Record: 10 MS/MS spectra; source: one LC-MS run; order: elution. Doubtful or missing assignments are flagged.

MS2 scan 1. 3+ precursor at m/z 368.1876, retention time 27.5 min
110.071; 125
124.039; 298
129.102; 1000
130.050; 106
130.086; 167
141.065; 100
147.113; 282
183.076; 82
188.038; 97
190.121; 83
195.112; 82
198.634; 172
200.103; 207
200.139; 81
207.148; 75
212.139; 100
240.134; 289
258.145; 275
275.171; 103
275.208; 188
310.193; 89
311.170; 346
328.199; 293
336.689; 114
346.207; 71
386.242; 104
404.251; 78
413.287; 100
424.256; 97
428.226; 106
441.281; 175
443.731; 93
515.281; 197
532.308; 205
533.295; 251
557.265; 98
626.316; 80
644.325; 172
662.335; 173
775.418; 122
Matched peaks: 147.11 y1; 275.17 y2; 346.21 y3; 428.23 b4; 557.27 b5; 129.10 y1-H2O; 130.09 y1-NH3; 258.15 y2-NH3; 328.20 y3-H2O
Candidate: ARAEEAEAQK
Match probability: 0.99
Mass error: -0.4 ppm | Bonds covered: 5 of 9 | Source protein: Plectin (Plec, Q9QXS1) | Position in protein: 1625-1634 | Species: Mus musculus

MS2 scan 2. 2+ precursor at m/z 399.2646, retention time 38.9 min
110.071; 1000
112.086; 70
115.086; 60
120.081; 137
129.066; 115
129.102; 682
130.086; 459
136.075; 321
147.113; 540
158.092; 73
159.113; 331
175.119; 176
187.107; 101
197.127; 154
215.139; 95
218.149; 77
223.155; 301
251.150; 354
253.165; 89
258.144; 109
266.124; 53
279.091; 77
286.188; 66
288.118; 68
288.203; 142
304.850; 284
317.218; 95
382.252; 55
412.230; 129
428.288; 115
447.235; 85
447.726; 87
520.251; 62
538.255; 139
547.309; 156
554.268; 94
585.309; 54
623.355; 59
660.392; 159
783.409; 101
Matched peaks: 147.11 y1; 218.15 y2; 428.29 y4; 129.10 y1-H2O; 130.09 y1-NH3
Candidate: KIQPLAK
Match probability: 0.60
Next best: none of these [0.40]

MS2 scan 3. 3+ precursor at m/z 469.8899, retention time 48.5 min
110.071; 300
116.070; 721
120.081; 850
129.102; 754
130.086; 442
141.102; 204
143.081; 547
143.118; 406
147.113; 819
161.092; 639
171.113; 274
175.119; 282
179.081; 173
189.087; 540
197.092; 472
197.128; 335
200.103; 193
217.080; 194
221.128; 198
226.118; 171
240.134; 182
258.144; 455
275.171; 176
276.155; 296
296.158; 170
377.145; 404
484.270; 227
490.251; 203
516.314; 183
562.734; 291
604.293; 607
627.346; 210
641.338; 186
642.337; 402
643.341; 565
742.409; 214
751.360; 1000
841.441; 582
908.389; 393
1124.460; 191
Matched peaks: 175.12 y1; 908.39 y7; 1124.46 y9; 562.73 y9 2+; 171.11 b2; 143.12 a2
Candidate: LGLSESDENC[Carbamidomethyl]KR
Match probability: 0.90
Mass error: +1.3 ppm | Bonds covered: 4 of 11 | Source protein: Ubiquitin carboxyl-terminal hydrolase 24 (Usp24, B1AY13) | Position in protein: 160-171 | Species: Mus musculus

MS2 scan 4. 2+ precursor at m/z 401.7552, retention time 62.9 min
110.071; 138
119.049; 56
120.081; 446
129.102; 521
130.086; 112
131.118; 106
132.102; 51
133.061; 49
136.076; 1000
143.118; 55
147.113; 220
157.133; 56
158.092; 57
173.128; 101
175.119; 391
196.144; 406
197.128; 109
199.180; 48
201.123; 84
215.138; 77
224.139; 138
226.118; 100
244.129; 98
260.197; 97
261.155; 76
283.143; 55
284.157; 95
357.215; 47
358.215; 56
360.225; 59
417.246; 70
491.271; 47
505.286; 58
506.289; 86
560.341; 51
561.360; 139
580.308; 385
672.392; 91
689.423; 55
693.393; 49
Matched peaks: 147.11 y1; 260.20 y2; 561.36 y5; 689.42 y6; 129.10 y1-H2O; 130.09 y1-NH3; 672.39 y6-NH3; 224.14 b2-H2O
Candidate: IQSTLLK
Match probability: 0.55
Next best: LQSTLLK [0.25]; IQISITK [0.05]

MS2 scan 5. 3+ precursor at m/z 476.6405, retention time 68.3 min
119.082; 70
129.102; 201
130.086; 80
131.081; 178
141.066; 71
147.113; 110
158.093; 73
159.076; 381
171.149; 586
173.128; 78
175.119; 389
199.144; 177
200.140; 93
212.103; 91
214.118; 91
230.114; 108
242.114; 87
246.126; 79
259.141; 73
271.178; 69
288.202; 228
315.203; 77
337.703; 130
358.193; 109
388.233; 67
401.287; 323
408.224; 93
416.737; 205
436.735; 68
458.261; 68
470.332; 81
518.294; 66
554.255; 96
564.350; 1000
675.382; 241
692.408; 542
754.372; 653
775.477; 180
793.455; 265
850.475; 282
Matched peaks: 147.11 y1; 470.33 y4; 775.48 y7; 199.14 b2; 129.10 y1-H2O; 130.09 y1-NH3; 171.15 a2
Candidate: VVQVVKPHAPLIK
Match probability: 0.90
Mass error: -1.9 ppm | Bonds covered: 4 of 12

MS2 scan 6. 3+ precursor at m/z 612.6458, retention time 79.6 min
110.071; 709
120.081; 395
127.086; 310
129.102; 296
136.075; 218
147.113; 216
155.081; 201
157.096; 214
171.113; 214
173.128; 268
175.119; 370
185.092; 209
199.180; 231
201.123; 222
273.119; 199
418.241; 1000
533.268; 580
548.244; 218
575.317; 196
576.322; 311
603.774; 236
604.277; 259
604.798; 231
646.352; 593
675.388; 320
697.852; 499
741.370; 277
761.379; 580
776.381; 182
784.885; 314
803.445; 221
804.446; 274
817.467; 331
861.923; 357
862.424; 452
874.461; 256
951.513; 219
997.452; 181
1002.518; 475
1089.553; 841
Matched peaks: 175.12 y1; 418.24 y4; 533.27 y5; 646.35 y6; 761.38 y7; 874.46 y8; 1002.52 y10; 1089.55 y11; 697.85 y14 2+; 741.37 y15 2+; 784.89 y16 2+; 861.92 y18 2+; 171.11 b2; 604.80 y12-H2O 2+; 127.09 internal GP-CO; 129.10 internal GV-CO; 155.08 internal GP; 157.10 internal GV; 185.09 internal PS; 110.07 imm H; 862.42 y18 2+ M+1
Candidate: LGPSSPAHSGALDLDGVSR
Match probability: 0.99
Mass error: -1.0 ppm | Bonds covered: 13 of 18 | Source protein: SH3 and PX domain-containing protein 2B (Sh3pxd2b, A2AAY5) | Position in protein: 287-305 | Species: Mus musculus

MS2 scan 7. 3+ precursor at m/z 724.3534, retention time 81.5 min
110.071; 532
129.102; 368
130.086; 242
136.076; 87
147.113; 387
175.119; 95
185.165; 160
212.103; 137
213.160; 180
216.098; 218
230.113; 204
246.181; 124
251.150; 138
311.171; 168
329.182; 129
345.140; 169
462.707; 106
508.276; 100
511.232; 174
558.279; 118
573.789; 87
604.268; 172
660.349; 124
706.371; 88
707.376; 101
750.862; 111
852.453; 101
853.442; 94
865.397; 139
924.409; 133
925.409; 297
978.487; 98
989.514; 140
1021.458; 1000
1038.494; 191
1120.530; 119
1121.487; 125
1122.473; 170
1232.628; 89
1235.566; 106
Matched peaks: 147.11 y1; 246.18 y2; 925.41 y7; 1038.49 y8; 750.86 y12 2+; 129.10 y1-H2O; 130.09 y1-NH3; 1021.46 y8-NH3; 511.23 y8-NH3 2+; 865.40 b8-H2O; 978.49 b9-H2O; 558.28 b10-H2O 2+; 212.10 internal TQ-H2O; 216.10 internal QS; 230.11 internal TQ; 251.15 internal LH; 110.07 imm H
Candidate: EPTQSKPDLHLFQC[Carbamidomethyl]DEVK
Match probability: 0.90
Mass error: +0.9 ppm | Bonds covered: 5 of 17 | Source protein: Epidermal growth factor receptor kinase substrate 8 (Eps8, Q08509) | Position in protein: 155-172 | Species: Mus musculus

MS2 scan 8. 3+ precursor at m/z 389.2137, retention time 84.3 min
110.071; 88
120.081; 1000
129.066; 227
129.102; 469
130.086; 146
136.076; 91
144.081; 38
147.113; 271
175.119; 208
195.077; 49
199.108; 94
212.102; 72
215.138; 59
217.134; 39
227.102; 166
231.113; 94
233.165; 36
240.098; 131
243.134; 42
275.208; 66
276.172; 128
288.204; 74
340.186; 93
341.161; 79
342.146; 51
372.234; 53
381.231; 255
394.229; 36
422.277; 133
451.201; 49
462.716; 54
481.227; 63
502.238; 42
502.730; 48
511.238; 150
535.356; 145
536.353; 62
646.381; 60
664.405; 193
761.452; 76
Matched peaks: 147.11 y1; 275.21 y2; 422.28 y3; 535.36 y4; 664.41 y5; 761.45 y6; 381.23 y6 2+; 502.24 b4; 129.10 y1-H2O; 130.09 y1-NH3; 646.38 y5-H2O; 240.10 b2-H2O; 199.11 internal PE-CO; 215.14 internal EI-CO; 227.10 internal PE; 243.13 internal EI; 276.17 internal FK; 340.19 internal PEI; 120.08 imm F
Candidate: EQFPEIFKK
Match probability: 0.99
Mass error: +1.2 ppm | Bonds covered: 6 of 8 | Source protein: MCG1035416 (mCG_1035416, A0ABJ3HKR0) | Position in protein: 142-150 | Species: Mus musculus

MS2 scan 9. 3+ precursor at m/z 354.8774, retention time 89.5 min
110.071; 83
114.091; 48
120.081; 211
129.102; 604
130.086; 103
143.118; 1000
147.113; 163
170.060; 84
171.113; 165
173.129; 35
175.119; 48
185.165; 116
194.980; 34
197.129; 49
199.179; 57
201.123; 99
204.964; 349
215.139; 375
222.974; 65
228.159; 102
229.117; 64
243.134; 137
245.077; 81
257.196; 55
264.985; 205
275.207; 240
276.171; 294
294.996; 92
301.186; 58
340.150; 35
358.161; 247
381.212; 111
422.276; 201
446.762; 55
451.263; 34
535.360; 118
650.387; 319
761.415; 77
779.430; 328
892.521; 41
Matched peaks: 147.11 y1; 275.21 y2; 422.28 y3; 535.36 y4; 650.39 y5; 779.43 y6; 892.52 y7; 446.76 y7 2+; 171.11 b2; 129.10 y1-H2O; 130.09 y1-NH3; 257.20 y2-H2O; 761.42 y6-H2O; 381.21 y6-H2O 2+; 143.12 a2; 201.12 internal DI-CO; 215.14 internal LE-CO; 229.12 internal DI; 243.13 internal LE; 245.08 internal ED; 276.17 internal FK; 340.15 internal LED-H2O; 358.16 internal LED; 120.08 imm F
Candidate: AVLEDIFKK
Match probability: 0.99
Mass error: -1.6 ppm | Bonds covered: 7 of 8 | Source protein: Peptidyl-prolyl cis-trans isomerase FKBP7 (Fkbp7, O54998) | Position in protein: 188-196 | Species: Mus musculus

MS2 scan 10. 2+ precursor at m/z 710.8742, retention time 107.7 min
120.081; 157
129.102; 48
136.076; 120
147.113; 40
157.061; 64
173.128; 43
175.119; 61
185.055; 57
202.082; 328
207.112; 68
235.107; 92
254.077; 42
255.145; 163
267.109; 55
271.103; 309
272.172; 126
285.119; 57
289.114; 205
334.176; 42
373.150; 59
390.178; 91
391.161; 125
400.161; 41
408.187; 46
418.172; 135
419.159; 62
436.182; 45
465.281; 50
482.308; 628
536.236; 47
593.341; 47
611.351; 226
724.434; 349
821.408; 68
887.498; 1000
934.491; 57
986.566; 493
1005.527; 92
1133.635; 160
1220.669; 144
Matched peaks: 147.11 y1; 536.24 y4; 821.41 y7; 934.49 y8; 1005.53 y9; 129.10 y1-H2O; 285.12 b4-H2O
Candidate: GASSIAITALMEEK
Match probability: 0.90
Mass error: +4.2 ppm | Bonds covered: 5 of 13 | Source protein: E3 ubiquitin-protein ligase RBBP6 (Rbbp6, P97868) | Position in protein: 450-463 | Species: Mus musculus

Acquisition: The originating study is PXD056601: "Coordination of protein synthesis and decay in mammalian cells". Derived from Mus musculus. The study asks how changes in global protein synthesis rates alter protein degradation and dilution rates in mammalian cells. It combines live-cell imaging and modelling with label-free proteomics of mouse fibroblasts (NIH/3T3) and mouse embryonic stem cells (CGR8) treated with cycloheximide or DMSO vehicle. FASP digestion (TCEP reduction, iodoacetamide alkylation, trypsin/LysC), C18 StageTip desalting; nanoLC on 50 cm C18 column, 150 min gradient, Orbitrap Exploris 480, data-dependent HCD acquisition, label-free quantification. Digestion protease: trypsin. Fragment spectra were generated by HCD and measured on Orbitrap Exploris 480.